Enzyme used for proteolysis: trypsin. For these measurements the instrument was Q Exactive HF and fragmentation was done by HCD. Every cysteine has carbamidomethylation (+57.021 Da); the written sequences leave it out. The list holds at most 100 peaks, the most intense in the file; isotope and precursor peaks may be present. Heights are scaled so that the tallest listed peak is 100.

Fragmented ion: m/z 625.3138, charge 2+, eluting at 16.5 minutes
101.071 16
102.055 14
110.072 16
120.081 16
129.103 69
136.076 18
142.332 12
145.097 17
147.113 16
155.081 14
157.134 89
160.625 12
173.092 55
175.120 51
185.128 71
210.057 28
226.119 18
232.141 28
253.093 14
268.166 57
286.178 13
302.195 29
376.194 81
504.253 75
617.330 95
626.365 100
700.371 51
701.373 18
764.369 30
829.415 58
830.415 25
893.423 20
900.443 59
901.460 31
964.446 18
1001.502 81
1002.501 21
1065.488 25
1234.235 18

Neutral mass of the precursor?
The m/z less the proton mass (1.00728), all multiplied by 2, is 1248.613 Da.

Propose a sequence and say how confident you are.
IATAEM(ox)LQGSGR
P(correct): 99%

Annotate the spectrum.
101.071 -> imm(Q) | 102.055 -> imm(E) | 145.097 -> int(AT-CO) | 155.081 -> int(AT-H2O) | 157.134 -> a2 | 173.092 -> int(AT) | 175.120 -> y1 | 185.128 -> b2 | 232.141 -> y2 | 268.166 -> b3-H2O | 286.178 -> b3 | 376.194 -> y4 | 504.253 -> y5 | 617.330 -> y6 | 700.371 -> y7-CH4SO | 701.373 -> y7-CH4SO isotope | 764.369 -> y7 | 829.415 -> y8-CH4SO | 830.415 -> y8-CH4SO isotope | 893.423 -> y8 | 964.446 -> y9 | 1001.502 -> y10-CH4SO | 1002.501 -> y10-CH4SO isotope | 1065.488 -> y10

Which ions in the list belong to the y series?
y1, y2, y4, y5, y6, y7, y8, y9 and y10.

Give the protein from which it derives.
Protein fucoxanthin chlorophyll a/c protein (Lhcr12, B7FQE0), residues 136 to 147.

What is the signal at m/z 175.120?
Identity of m/z 175.120: y1 - the last residue (R), charge 1+.